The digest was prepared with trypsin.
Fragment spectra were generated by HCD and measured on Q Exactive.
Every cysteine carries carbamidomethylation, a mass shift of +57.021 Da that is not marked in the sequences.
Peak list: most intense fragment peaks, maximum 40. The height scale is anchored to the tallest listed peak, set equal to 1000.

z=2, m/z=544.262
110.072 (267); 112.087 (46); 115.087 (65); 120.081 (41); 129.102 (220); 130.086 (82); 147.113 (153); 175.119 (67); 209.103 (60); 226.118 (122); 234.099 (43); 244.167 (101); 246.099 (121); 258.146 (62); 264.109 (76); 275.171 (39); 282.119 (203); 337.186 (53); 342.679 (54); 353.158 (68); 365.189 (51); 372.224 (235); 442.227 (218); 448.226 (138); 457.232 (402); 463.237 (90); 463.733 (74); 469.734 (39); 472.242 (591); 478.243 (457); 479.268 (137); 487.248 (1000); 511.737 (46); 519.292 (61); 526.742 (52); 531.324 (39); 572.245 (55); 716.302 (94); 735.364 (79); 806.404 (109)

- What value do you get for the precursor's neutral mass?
  1086.509 Da, from (m/z − 1.00728) × 2.

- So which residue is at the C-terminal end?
  K, that is, lysine.

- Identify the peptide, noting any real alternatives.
  1) GSHASEFPQK (confident, 99%)

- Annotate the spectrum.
  110.072 (imm. H) | 120.081 (imm. F) | 129.102 (y1-H2O) | 130.086 (y1-NH3) | 147.113 (y1) | 258.146 (y2-NH3) | 264.109 (b3-H2O) | 275.171 (y2) | 282.119 (b3) | 353.158 (b4) | 372.224 (y3) | 519.292 (y4) | 716.302 (b7) | 735.364 (y6) | 806.404 (y7)

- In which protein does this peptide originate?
  C-type lectin domain-containing protein (LOC106565579, A0A1S3LBJ3), residues 115 to 124.

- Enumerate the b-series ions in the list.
  b3, b4 and b7.